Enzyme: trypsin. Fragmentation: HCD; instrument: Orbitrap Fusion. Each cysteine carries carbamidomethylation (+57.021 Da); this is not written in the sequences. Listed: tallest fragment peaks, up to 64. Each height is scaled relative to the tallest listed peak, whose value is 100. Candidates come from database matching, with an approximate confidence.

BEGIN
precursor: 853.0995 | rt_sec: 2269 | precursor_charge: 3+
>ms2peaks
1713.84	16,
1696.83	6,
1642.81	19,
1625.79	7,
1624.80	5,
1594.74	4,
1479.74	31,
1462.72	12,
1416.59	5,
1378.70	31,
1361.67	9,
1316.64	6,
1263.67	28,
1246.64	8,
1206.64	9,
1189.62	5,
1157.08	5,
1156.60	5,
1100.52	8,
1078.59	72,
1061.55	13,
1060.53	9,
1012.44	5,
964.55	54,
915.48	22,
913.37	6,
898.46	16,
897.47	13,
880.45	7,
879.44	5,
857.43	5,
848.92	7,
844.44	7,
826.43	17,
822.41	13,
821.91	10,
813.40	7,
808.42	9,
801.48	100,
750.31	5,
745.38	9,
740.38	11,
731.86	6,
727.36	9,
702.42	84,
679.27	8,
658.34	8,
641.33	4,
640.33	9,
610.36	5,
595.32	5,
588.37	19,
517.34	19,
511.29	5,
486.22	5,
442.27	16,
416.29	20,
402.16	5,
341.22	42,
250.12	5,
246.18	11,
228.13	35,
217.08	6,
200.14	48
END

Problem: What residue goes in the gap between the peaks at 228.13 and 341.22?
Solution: Subtraction gives 113.09, which matches the residue mass of leucine or isoleucine (L/I) (113.08).

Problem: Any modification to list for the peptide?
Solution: Yes, the following: deamidation on N12.

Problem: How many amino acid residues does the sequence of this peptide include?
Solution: 24 residues in total.

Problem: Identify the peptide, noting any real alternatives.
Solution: NLLTSESVAYTN[+0.9840]GQNYVNATGLVK - 0.98

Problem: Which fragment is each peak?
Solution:
  200.14 a2
  217.08 int. SE
  228.13 b2
  246.18 y2
  341.22 b3
  402.16 int. TN[+0.9840]GQ
  416.29 y4
  442.27 b4
  511.29 b5-H2O
  517.34 y5
  588.37 y6
  595.32 y11-NH3(2+)
  640.33 b6-H2O
  658.34 b6
  702.42 y7
  727.36 b7-H2O
  731.86 y14-NH3(2+)
  740.38 y14(2+)
  745.38 b7
  801.48 y8
  813.40 y15-NH3(2+)
  821.91 y15(2+)
  822.41 y15(2+) 13C
  826.43 b8-H2O
  844.44 b8
  848.92 y16-NH3(2+)
  857.43 y16(2+)
  897.47 b9-H2O
  898.46 b9-NH3
  915.48 b9
  964.55 y9
  1060.53 b10-H2O
  1078.59 y10
  1100.52 y21-NH3(2+)
  1189.62 y11-NH3
  1206.64 y11
  1246.64 y12-NH3
  1263.67 y12
  1361.67 y13-NH3
  1378.70 y13
  1462.72 y14-NH3
  1479.74 y14
  1624.80 y15-H2O
  1625.79 y15-NH3
  1642.81 y15
  1696.83 y16-NH3
  1713.84 y16

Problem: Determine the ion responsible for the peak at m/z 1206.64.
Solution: The peak at m/z 1206.64 is the ion y11, which here means the last 11 residues (QNYVNATGLVK), charge 1+.

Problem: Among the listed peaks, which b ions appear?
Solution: b2, b3, b4, b6, b7, b8 and b9.

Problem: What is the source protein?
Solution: Type II secretion system protein G (epsG, A0A0D8FU61), residues 57 to 80.